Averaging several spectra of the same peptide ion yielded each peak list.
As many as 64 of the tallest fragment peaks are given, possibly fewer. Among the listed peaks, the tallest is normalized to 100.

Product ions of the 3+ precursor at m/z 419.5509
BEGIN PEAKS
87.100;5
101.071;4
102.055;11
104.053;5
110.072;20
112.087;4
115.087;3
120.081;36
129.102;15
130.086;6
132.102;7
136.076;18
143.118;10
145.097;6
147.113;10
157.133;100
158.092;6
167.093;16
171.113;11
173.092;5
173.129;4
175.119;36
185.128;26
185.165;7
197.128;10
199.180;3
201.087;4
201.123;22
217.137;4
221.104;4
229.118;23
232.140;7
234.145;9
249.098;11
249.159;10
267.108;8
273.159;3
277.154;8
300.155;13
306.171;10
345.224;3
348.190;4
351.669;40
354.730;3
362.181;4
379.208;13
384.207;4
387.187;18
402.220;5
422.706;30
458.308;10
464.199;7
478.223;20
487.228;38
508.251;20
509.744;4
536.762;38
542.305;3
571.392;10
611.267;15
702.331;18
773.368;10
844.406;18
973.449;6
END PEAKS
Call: AIVEAAH(+57.02)EFGR - very strong
Elemental formula: C55H85N17O17
Calculated mass: 1255.6309 Da
Bonds covered: 9 of 10
From protein: NAD(P) transhydrogenase subunit alpha (pntA, P07001)
Protein positions: 141-151
Organism: Escherichia coli
Order taken from the database: A1-I2
Identified fragments:
BEGIN PEAKS
87.100;5 [?]
101.071;4 [?]
102.055;11 [imm(E)]
104.053;5 [?]
110.072;20 [imm(H)]
112.087;4 [imm(R-NH3)]
115.087;3 [?]
120.081;36 [imm(F)]
129.102;15 [?]
130.086;6 [?]
132.102;7 [?]
136.076;18 [?]
143.118;10 [?]
145.097;6 [?]
147.113;10 [?]
157.133;100 [a2]
158.092;6 [y1-NH3]
167.093;16 [?]
171.113;11 [?]
173.092;5 [internal EA-CO]
173.129;4 [?]
175.119;36 [y1]
185.128;26 [b2]
185.165;7 [?]
197.128;10 [?]
199.180;3 [?]
201.087;4 [internal EA]
201.123;22 [internal VE-CO]
217.137;4 [?]
221.104;4 [?]
229.118;23 [internal VE]
232.140;7 [y2]
234.145;9 [?]
249.098;11 [?]
249.159;10 [?]
267.108;8 [?]
273.159;3 [?]
277.154;8 [?]
300.155;13 [internal VEA]
306.171;10 [?]
345.224;3 [?]
348.190;4 [?]
351.669;40 [y5++]
354.730;3 [?]
362.181;4 [y3-NH3]
379.208;13 [y3]
384.207;4 [?]
387.187;18 [y6++]
402.220;5 [?]
422.706;30 [y7++]
458.308;10 [?]
464.199;7 [?]
478.223;20 [y8-H2O++]
487.228;38 [y8++]
508.251;20 [y4]
509.744;4 [?]
536.762;38 [y9++]
542.305;3 [?]
571.392;10 [?]
611.267;15 [?]
702.331;18 [y5]
773.368;10 [y6]
844.406;18 [y7]
973.449;6 [y8]
END PEAKS

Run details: Sample origin: Escherichia coli. Ion dissociation was performed by HCD.